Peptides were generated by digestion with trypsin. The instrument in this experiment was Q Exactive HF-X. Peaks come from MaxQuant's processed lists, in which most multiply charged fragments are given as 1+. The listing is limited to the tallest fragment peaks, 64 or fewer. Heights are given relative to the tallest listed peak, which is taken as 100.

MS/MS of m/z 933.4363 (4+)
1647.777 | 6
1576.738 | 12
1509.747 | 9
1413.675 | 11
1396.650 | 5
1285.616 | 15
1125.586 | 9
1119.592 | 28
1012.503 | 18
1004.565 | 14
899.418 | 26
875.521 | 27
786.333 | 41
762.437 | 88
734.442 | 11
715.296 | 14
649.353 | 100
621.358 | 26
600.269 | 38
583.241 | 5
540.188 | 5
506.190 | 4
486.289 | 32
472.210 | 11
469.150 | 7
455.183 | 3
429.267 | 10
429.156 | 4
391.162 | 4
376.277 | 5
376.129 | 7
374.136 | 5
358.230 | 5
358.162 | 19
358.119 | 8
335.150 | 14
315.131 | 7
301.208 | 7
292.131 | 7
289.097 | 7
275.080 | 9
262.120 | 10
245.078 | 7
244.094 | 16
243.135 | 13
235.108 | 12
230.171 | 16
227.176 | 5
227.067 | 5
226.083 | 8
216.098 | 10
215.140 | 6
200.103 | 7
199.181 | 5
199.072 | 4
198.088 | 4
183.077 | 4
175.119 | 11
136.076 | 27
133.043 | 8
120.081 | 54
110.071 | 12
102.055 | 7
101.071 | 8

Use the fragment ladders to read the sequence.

The precursor ion (m/z 933.4363, charge 4+) has a neutral mass of 3729.716 Da.

y-ion series, C-terminus onward, starting at 19.018 (water plus a proton):
y1 175.119: +156.101 = R
y2 335.150: +160.031 = C(+57.02)
y3 472.210: +137.060 = H
y4 600.269: +128.059 = Q
y5 715.296: +115.027 = D
y6 786.333: +71.037 = A
y7 899.418: +113.085 = L/I
y8 1012.503: +113.085 = L/I
y9 1125.586: +113.083 = L/I
y10 1285.616: +160.030 = C(+57.02)
y11 1413.675: +128.059 = Q
y12 1576.738: +163.063 = Y
y13 1647.777: +71.039 = A
Between the last y ion and the whole peptide (MH+): 2082.95 = an open gap

For the b series, read from the N-terminus and start from a proton (1.007):
b1 301.208: +300.201 = A with the terminal +229.16
b2 358.230: +57.022 = G
b3 429.267: +71.037 = A
b4 486.289: +57.022 = G
b5 649.353: +163.064 = Y
b6 762.437: +113.084 = L/I
b7 875.521: +113.084 = L/I
b8 1004.565: +129.044 = E
b9 1119.592: +115.027 = D
b(n) 1509.747: +390.155 = an open gap

Between the cleavages of b 1509.747 and y 1647.777, by the precursor mass: 574.21 = an open gap

Partial sequence: [TMT6plex]-AGAGYLLED[gap 390.155][gap 574.21]AYQC[Carbamidomethyl]LLLADQHC[Carbamidomethyl]R. L stands for leucine or isoleucine, which have the same mass.

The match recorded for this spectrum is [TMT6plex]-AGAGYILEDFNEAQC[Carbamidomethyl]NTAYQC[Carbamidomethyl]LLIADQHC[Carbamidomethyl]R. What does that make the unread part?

390.155 = FNE (calculated 390.154)
574.21 = AQC[Carbamidomethyl]NT (calculated 574.217)
The whole peptide comes to 3729.718 Da, against 3729.716 measured.

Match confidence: 99%
Explained peaks:
- imm(Q), 101.07
- imm(E), 102.06
- imm(H), 110.07
- imm(F), 120.08
- imm(C(cam)), 133.04
- imm(Y), 136.08
- y1, 175.12
- int. NT-H2O, 198.09
- int. IL-CO, 199.18
- int. AQ, 200.10
- int. LE-CO, 215.14
- int. NT, 216.10
- int. NE-H2O, 226.08
- int. ED-H2O, 227.07
- int. IL, 227.18
- cleaved tag, 230.17
- int. AY, 235.11
- int. LE, 243.14
- int. NE, 244.09
- int. ED, 245.08
- int. FN, 262.12
- int. C[Carbamidomethyl]N, 275.08
- int. QC[Carbamidomethyl], 289.10
- int. YQ, 292.13
- b1, 301.21
- int. NEA, 315.13
- y2, 335.15
- int. C[Carbamidomethyl]NT-H2O, 358.12
- int. LED, 358.16
- b2, 358.23
- int. C[Carbamidomethyl]NT, 376.13
- int. FNE, 391.16
- b3, 429.27
- y3-NH3, 455.18
- y3, 472.21
- b4, 486.29
- int. EDFN, 506.19
- y4-NH3, 583.24
- y4, 600.27
- a5, 621.36
- b5, 649.35
- y5, 715.30
- a6, 734.44
- b6, 762.44
- y6, 786.33
- b7, 875.52
- y7, 899.42
- b8, 1004.57
- y8, 1012.50
- b9, 1119.59
- y9, 1125.59
- y10, 1285.62
- y11-NH3, 1396.65
- y11, 1413.68
- b12, 1509.75
- y12, 1576.74
- y13, 1647.78